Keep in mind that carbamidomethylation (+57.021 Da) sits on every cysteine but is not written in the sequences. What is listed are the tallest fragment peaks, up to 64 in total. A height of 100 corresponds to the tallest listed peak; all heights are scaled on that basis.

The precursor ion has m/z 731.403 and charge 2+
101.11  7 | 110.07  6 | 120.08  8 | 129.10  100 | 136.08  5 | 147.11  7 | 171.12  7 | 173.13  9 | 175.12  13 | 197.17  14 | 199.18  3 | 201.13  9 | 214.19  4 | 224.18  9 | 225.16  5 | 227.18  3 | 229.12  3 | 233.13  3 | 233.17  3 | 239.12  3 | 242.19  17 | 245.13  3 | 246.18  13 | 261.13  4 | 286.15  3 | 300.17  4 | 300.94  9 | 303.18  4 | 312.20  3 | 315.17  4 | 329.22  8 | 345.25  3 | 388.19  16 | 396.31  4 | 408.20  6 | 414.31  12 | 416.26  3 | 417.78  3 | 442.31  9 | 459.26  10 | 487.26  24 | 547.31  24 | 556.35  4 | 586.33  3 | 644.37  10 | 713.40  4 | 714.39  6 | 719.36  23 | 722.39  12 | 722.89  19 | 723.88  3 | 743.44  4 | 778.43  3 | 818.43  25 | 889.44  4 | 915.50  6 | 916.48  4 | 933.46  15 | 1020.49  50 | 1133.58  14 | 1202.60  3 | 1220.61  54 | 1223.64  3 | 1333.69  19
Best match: KLSISDVGDMIQR, probability 0.99
Molecular formula: C61H108N18O21S
Calculated monoisotopic mass: 1460.7657 Da
Matched intensity: 57%
Cleavages seen: 11 of 12
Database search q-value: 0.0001
Assigned peaks: 101.11 a1, 173.13 internal LS-28, 175.12 y1, 201.13 internal LS, 214.19 a2, 224.18 b2-18, 225.16 b2-17, 242.19 b2, 286.15 y2-17, 303.18 y2, 312.20 b3-17, 329.22 b3, 414.31 a4, 416.26 y3, 442.31 b4, 547.31 y4, 644.37 b6, 719.36 y6, 722.39 p-18^2+, 722.89 p-17^2+, 743.44 b7, 818.43 y7, 915.50 b9, 933.46 y8, 1020.49 y9, 1133.58 y10, 1202.60 y11-18, 1220.61 y11, 1333.69 y12

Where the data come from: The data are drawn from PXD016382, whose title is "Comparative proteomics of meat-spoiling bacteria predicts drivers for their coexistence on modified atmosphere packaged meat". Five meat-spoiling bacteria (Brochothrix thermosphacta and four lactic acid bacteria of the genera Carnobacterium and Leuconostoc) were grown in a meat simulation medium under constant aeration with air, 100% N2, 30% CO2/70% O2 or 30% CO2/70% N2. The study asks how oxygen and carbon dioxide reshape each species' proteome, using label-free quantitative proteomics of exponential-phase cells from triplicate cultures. Sample details: material: bacterial cells; medium: meat simulation medium; time: exponential growth phase. Enzymatic digestion was performed using trypsin. Spectra were acquired by HCD fragmentation; the instrument was Q Exactive HF-X.